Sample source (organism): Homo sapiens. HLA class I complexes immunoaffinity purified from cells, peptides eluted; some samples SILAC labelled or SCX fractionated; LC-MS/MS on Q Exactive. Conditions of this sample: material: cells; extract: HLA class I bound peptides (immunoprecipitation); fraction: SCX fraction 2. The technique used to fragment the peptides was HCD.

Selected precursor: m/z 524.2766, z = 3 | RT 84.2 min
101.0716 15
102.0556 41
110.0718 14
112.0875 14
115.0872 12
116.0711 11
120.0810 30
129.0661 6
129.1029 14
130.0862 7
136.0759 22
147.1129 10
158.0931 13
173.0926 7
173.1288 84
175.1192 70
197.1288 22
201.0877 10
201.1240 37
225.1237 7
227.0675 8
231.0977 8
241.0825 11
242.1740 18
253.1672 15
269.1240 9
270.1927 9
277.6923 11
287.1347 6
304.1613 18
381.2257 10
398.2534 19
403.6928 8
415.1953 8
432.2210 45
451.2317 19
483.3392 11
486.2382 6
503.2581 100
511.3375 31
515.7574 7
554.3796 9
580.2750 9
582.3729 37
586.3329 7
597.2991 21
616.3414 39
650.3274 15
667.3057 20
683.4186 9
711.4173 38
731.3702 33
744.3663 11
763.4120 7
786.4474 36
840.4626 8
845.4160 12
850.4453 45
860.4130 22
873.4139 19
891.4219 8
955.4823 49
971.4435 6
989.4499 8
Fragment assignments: immonium Q (101.0716); immonium E (102.0556); immonium R-NH3 (112.0875); y1-NH3 (158.0931); internal AE-CO (173.0926); y1 (175.1192); internal AE (201.0877); b2-NH3 (253.1672); b2 (270.1927); y2-NH3 (287.1347); y2 (304.1613); b3-NH3 (381.2257); b3 (398.2534); y3-NH3 (415.1953); y3 (432.2210); a4 (483.3392); y4 (503.2581); b4 (511.3375); a5 (554.3796); b5 (582.3729); y5 (616.3414); a6 (683.4186); b6 (711.4173); y6 (731.3702); b7 (840.4626); y7 (860.4130); b8 (955.4823); y8-H2O (971.4435); y8 (989.4499)
First choice: LRQLAEEDLAQQ(+0.98)R
Estimated probability: 98%
Mods: deamidation on Q12
Molecular formula: C65H111N21O24
Error: -2.0 ppm
Matched intensity: 54%
Cleavages seen: 11 of 12
Source protein: Plectin (PLEC, Q15149)
Location: 2430-2442
Residues the ladder does not order: L1-R2